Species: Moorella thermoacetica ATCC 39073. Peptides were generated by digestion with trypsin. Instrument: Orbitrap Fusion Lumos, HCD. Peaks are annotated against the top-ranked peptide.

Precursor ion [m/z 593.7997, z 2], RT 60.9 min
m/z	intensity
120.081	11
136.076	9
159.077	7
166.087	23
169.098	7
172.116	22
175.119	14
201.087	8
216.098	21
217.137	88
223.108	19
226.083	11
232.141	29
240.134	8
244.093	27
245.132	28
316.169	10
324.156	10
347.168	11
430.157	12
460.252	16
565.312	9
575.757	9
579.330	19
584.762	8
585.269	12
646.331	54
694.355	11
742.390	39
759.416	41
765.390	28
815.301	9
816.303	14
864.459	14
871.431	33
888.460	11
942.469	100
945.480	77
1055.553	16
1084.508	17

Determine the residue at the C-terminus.
That is arginine (R).

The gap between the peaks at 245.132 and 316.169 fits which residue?
Measured gap 71.037 versus residue mass 71.037: a match to alanine (A).

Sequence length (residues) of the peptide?
It contains 9 residues.

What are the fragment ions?
- 942.469: y7
- 217.137: a2
- 742.390: y5
- 871.431: y6
- 245.132: b2
- 579.330: y4
- 1055.553: y8
- 175.119: y1
- 316.169: b3
- 136.076: imm Y

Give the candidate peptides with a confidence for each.
MLAEYYQLR, almost certain
Probable second peptide in the scan: NEGEIWLDGR/2 at m/z 594.79, with y2 232.141, b2 244.093, y3 347.168, b4 430.157, y4 460.252, y5 646.331, y6 759.416, y7 888.460, y8 945.480